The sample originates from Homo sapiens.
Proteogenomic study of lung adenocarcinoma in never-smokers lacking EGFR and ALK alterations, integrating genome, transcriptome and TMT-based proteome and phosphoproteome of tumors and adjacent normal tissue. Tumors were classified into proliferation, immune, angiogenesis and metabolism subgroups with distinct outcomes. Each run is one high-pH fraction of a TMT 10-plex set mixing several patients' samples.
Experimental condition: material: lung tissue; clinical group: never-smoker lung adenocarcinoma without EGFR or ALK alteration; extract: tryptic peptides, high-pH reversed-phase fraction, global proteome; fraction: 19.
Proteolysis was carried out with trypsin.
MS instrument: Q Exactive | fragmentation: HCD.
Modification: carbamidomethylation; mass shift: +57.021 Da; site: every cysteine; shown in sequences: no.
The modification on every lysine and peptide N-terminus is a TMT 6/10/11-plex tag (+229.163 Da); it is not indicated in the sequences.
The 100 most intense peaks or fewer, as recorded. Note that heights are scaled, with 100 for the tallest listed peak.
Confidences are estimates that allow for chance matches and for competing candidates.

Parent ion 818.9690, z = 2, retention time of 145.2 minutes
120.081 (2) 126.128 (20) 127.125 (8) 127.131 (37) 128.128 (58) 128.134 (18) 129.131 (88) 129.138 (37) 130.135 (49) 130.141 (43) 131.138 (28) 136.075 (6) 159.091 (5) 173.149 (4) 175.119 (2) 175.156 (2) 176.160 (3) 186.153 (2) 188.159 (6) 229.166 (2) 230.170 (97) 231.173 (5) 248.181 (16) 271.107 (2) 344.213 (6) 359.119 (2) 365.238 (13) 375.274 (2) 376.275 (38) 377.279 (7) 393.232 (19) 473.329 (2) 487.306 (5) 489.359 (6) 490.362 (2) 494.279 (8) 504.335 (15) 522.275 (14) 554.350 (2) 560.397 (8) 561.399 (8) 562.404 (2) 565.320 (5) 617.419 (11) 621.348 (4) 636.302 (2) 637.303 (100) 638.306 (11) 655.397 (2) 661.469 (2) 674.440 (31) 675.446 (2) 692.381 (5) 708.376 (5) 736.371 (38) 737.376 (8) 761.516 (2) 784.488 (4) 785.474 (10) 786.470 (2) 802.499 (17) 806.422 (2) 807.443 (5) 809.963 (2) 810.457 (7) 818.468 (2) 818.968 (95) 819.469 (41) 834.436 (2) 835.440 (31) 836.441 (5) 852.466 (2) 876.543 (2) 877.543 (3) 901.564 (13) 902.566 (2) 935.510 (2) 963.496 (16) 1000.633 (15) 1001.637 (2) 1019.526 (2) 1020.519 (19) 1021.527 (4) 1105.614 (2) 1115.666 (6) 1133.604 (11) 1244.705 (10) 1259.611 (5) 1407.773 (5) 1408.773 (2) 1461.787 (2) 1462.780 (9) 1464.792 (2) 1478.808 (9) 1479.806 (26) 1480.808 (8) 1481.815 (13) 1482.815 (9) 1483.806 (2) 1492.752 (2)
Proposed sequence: YEDVVQGLQK, probability 99%
Precursor error: -0.2 ppm | Share of listed intensity explained: 83% | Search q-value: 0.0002 | Taxon: Homo sapiens | Order not shown by the fragments: none
Fragment annotation: 126.128: reporter; 127.125: reporter; 127.131: reporter; 128.128: reporter; 128.134: reporter; 129.131: reporter; 129.138: reporter; 130.135: reporter; 130.141: reporter; 131.138: reporter; 136.075: imm. Y; 230.170: intact tag; 231.173: intact tag iso1; 365.238: a1; 376.275: y1; 377.279: y1 iso1; 393.232: b1; 487.306: y2-NH3; 494.279: a2; 504.335: y2; 522.275: b2; 617.419: y3; 637.303: b3; 638.306: b3 iso1; 674.440: y4; 675.446: y4 iso1; 708.376: a4; 736.371: b4; 737.376: b4 iso1; 785.474: y5-NH3; 802.499: y5; 807.443: a5; 809.963: precursor-H2O++; 810.457: precursor-NH3++; 818.968: precursor++; 819.469: precursor++ iso1; 835.440: b5; 836.441: b5 iso1; 901.564: y6; 902.566: y6 iso1; 963.496: b6; 1000.633: y7; 1001.637: y7 iso1; 1020.519: b7; 1021.527: b7 iso1; 1105.614: a8; 1115.666: y8; 1133.604: b8; 1244.705: y9